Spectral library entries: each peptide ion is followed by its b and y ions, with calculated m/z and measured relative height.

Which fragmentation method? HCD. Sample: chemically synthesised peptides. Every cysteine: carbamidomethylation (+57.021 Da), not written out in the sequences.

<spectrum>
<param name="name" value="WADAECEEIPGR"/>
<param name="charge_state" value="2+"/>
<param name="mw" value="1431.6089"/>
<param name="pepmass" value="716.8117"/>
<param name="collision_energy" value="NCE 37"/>
<mass>175.119 232.140 258.124 329.193 373.151 442.277 444.188 571.320 573.230 700.362 860.393 989.436 1060.473 1175.500 1246.537</mass>
<height>20 5 10 100 17 32 2 21 2 15 41 21 28 37 22</height>
<annotation>"y1" "y2" "b2" "y3" "b3" "y4" "b4" "y5" "b5" "y6" "y7" "y8" "y9" "y10" "y11"</annotation>
</spectrum>

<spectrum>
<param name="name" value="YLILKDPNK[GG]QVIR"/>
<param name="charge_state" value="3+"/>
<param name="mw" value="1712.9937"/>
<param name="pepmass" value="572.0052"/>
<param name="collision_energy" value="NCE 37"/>
<mass>175.119 277.155 288.203 379.238 387.271 390.239 484.785 515.330 542.299 606.346 662.888 719.430 746.445 757.468 775.972 871.511 968.564 1083.591 1211.686 1324.770</mass>
<height>16 28 8 1 9 5 26 13 4 23 11 6 4 11 2 10 100 36 11 2</height>
<annotation>"y1" "b2" "y2" "y5²⁺" "y3" "b3" "y7²⁺" "y4" "y8²⁺" "y9²⁺" "y10²⁺" "y11²⁺" "b6" "y5" "y12²⁺" "y6" "y7" "y8" "y9" "y10"</annotation>
</spectrum>

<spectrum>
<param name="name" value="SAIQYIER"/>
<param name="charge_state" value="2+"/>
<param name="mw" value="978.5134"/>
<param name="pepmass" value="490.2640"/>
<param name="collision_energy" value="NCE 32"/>
<mass>159.076 175.119 272.160 304.162 354.687 400.219 411.229 417.246 563.282 580.309 708.367 821.452 892.489</mass>
<height>26 22 10 14 2 5 3 23 4 98 100 33 2</height>
<annotation>"b2" "y1" "b3" "y2" "y5²⁺" "b4" "y6²⁺" "y3" "b5" "y4" "y5" "y6" "y7"</annotation>
</spectrum>